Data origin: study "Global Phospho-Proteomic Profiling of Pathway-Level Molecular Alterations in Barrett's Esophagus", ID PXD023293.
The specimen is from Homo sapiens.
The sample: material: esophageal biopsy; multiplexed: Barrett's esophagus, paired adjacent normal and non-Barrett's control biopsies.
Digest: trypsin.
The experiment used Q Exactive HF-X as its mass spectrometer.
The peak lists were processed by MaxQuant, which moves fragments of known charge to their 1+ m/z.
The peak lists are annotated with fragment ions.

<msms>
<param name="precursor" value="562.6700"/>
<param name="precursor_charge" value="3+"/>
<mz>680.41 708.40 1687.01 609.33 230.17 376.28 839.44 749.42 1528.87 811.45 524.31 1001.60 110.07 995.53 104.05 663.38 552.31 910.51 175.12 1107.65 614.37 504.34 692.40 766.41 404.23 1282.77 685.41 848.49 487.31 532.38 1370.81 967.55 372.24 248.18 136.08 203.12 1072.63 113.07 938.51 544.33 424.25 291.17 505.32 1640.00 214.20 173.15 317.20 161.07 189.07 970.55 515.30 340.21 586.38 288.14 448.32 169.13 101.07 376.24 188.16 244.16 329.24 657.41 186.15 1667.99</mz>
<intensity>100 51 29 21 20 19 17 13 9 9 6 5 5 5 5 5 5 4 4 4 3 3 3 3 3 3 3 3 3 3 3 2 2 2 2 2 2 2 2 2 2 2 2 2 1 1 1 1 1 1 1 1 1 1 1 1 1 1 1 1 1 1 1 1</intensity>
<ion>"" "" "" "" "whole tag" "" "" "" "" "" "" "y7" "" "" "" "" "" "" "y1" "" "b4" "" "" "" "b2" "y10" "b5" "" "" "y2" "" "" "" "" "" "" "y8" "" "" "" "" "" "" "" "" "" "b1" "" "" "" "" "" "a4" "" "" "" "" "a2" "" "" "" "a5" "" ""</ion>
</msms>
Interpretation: [TMT6plex]-SSPLAPVSGEK[TMT6plex]R
Confidence in the match: 0.90
Modifications: a TMT 6/10/11-plex tag on the N-terminus and a TMT 6/10/11-plex tag on K11; Formula: C68[13C]8H130N18[15N]2O22; Theoretical neutral mass: 1684.9878 Da; Mass error: +0.2 ppm; Share of listed intensity explained: 12%; Backbone bonds with an ion: 6 of 11; Protein match: Lipase maturation factor 2 (LMF2, Q9BU23); Residues: 663-674; Organism: Homo sapiens